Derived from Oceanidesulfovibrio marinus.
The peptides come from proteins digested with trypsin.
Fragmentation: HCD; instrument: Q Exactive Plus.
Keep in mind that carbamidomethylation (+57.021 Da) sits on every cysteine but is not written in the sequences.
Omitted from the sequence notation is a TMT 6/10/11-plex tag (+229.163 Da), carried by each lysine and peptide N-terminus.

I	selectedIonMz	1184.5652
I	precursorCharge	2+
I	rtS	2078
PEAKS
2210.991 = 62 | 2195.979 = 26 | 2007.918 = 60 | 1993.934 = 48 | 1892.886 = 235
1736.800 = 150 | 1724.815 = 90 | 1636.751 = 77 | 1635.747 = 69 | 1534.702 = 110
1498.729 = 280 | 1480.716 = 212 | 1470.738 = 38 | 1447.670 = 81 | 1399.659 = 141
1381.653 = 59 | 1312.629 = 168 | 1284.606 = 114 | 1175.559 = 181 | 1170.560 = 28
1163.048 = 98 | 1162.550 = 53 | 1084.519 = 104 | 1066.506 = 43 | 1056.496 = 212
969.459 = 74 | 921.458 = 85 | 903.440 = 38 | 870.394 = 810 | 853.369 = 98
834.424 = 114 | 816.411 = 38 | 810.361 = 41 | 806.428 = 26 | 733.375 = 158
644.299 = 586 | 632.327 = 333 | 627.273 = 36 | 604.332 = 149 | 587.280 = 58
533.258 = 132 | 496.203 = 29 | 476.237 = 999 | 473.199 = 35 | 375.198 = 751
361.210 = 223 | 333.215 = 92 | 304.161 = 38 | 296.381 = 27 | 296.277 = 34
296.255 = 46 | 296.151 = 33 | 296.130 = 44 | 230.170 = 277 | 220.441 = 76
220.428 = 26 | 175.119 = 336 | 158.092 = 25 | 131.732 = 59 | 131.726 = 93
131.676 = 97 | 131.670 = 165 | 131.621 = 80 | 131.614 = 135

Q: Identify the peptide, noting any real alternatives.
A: MDGVTTSYVESVPEGPDAER (99%)

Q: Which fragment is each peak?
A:
mz,ion
158.092,y1-NH3
175.119,y1
230.170,tag ion
304.161,y2
333.215,a1
361.210,b1
375.198,y3
473.199,y4-NH3
476.237,b2
496.203,internal PEGPD
533.258,b3
587.280,y5
604.332,a4
627.273,y6-NH3
632.327,b4
644.299,y6
733.375,b5
806.428,a6
816.411,b6-H2O
834.424,b6
853.369,y8-NH3
870.394,y8
903.440,b7-H2O
921.458,b7
969.459,y9
1056.496,y10
1066.506,b8-H2O
1084.519,b8
1175.559,prec-H2O^2+
1284.606,y12
1312.629,b10
1381.653,b11-H2O
1399.659,b11
1447.670,y13
1470.738,a12
1480.716,b12-H2O
1498.729,b12
1534.702,y14
1635.747,y15
1636.751,y15 M+1
1724.815,b14
1736.800,y16
1892.886,y18
1993.934,b17
2007.918,y19

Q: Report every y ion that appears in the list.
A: y1, y2, y3, y5, y6, y8, y9, y10, y12, y13, y14, y15, y16, y18 and y19.

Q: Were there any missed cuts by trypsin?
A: None present.

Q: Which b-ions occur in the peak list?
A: b1, b2, b3, b4, b5, b6, b7, b8, b10, b11, b12, b14 and b17.

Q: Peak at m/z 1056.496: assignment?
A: m/z 1056.496 = y10; the last 10 residues (SVPEGPDAER), charge 1+.